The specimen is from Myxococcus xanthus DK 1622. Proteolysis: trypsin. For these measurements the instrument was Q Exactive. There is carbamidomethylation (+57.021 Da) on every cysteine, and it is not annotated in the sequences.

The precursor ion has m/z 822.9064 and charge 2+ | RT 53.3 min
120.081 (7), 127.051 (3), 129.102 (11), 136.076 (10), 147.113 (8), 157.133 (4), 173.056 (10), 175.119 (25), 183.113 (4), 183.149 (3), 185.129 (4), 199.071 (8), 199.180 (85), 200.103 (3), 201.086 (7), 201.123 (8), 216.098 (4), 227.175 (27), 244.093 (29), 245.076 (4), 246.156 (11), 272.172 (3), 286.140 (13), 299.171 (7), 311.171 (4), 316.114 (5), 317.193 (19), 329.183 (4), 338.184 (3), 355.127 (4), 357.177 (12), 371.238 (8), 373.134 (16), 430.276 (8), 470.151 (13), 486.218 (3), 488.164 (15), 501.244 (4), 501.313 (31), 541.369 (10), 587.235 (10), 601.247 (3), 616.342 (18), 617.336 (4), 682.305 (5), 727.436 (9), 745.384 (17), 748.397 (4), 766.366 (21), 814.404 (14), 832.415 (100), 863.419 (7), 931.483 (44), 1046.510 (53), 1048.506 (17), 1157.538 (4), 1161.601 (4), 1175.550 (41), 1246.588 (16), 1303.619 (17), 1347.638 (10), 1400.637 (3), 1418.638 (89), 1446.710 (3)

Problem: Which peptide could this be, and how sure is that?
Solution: LLDGAEDVSEDALAAR
Chance of being right: 99%

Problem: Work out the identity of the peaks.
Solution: 157.133 = AL-28 internal; 173.056 = DG internal; 175.119 = y1; 185.129 = AL internal; 199.180 = a2; 201.086 = AE internal; 227.175 = b2; 244.093 = DGA internal; 245.076 = ED internal; 246.156 = y2; 286.140 = LDG internal; 316.114 = AED internal; 317.193 = y3; 357.177 = LDGA internal; 373.134 = DGAE internal; 430.276 = y4; 501.313 = y5; 616.342 = y6; 745.384 = y7; 766.366 = y15^2; 832.415 = y8; 931.483 = y9; 1046.510 = y10; 1157.538 = y11-18; 1175.550 = y11; 1246.588 = y12; 1303.619 = y13; 1400.637 = y14-18; 1418.638 = y14